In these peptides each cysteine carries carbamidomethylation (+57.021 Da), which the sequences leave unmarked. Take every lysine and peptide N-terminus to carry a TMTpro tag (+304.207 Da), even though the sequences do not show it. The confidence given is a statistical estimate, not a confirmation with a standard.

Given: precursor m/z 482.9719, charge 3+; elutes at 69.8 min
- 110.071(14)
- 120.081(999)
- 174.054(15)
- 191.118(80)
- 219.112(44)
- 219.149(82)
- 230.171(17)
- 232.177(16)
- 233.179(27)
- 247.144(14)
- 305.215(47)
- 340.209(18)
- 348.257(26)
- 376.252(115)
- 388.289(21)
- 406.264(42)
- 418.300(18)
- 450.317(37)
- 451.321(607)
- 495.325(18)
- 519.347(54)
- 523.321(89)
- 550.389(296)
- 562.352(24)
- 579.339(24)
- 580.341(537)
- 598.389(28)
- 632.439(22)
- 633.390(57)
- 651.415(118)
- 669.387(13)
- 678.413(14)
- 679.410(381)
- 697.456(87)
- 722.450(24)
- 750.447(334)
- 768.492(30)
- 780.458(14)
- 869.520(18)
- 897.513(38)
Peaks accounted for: 451.321 = y1 +K; 550.389 = y2 +V; 697.456 = y3 +F; 768.492 = y4 +A; 376.252 = b1 +A; 523.321 = b2 +F; 580.341 = b3 +G; 679.410 = b4 +V; 750.447 = b5 +A; 897.513 = b6 +F; 348.257 = a1; 495.325 = a2; 651.415 = a4; 722.450 = a5; 869.520 = a6; 191.118 = internal AF-CO; 219.112 = internal AF; 219.149 = internal FV-CO; 247.144 = internal FV; 120.081 = immonium F; 305.215 = tag ion
Likeliest peptide: AFGVAFVK (0.99)
Mods: only the fixed ones
Formula: C58[13C]14H113N11[15N]4O15
Precursor mass error: +3.2 ppm
Explained intensity: 89%
Backbone bonds with an ion: 7 of 7
Source protein: Dedicator of cytokinesis protein 5 (DOCK5, Q9H7D0)
Organism: Homo sapiens
Precursor neutral mass: 1445.894 Da
Stretches of unproven order: none

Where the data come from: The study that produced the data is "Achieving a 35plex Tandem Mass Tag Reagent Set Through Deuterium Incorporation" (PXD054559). Species sampled: Homo sapiens. The sample: material: cells. The digesting enzyme was trypsin. The technique used to fragment the peptides was HCD.